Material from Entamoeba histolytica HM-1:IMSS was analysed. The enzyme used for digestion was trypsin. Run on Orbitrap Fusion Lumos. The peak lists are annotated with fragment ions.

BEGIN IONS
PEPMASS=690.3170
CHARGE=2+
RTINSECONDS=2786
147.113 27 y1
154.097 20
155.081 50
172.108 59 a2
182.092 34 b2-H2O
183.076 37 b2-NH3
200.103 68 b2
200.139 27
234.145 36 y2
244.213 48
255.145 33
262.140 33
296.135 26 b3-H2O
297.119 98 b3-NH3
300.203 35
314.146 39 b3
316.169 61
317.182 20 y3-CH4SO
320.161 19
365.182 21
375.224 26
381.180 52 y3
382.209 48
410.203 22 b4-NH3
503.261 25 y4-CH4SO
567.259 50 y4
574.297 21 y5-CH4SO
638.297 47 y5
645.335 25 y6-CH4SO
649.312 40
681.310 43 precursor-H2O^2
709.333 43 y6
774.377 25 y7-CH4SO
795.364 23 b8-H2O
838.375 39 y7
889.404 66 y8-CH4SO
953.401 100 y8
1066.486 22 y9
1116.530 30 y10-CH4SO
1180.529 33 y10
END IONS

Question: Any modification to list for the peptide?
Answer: Yes. Reportable: oxidation on M10.

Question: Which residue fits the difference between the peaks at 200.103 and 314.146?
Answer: The separation is 114.043, consistent with asparagine (N) at residue mass 114.043.

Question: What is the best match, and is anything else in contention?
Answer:
- QANIDEAAWM[Oxidation]SK (almost certain)

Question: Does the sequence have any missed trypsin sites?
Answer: No missed sites.

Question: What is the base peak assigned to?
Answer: At m/z 953.401 the ion is y8, which denotes the last 8 residues (DEAAWMSK), charge 1+.

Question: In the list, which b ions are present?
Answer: b2 and b3.